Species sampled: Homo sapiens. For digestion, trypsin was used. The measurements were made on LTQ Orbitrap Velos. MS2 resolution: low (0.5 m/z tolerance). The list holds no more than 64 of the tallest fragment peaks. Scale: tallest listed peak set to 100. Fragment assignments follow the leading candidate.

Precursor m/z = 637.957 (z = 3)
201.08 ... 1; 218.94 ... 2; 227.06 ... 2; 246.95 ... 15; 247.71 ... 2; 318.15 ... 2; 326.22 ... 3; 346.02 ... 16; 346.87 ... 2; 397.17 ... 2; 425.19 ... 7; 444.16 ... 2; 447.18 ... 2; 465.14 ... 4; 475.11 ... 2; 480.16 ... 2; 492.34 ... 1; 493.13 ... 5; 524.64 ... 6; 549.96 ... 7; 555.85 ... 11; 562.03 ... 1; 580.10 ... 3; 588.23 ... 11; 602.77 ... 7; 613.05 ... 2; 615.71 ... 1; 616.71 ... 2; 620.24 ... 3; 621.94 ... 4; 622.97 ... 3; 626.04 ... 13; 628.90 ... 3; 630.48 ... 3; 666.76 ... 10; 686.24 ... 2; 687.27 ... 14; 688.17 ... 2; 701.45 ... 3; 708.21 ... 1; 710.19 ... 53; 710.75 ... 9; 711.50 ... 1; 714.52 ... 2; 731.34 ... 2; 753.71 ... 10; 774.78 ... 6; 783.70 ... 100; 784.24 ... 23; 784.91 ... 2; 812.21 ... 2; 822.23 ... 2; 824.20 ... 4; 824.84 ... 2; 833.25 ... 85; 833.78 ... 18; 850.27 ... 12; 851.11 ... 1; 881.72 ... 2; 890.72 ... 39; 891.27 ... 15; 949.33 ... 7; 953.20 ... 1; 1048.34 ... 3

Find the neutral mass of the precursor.
A neutral mass of 1910.849 Da follows from (m/z − 1.00728) × 3.

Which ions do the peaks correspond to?
mz,ion
218.94,a2
246.95,b2
318.15,a3
346.02,b3
444.16,y4
465.14,a4
475.11,b4-H2O
493.13,b4
555.85,y15^3+
580.10,b5
620.24,y6-H2O
666.76,y12^2+ or b12^2+
710.19,y13^2+
784.24,y14^2+
812.21,y8
833.25,y15^2+
890.72,y16^2+

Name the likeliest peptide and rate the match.
MDVFSQNMFCAGHPSLK
Match confidence: 0.99

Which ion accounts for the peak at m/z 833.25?
m/z 833.25: y15^2+, the last 15 residues (VFSQNMFCAGHPSLK), charge 2+.

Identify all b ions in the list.
b2, b3, b4 and b5.

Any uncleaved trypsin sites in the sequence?
Zero.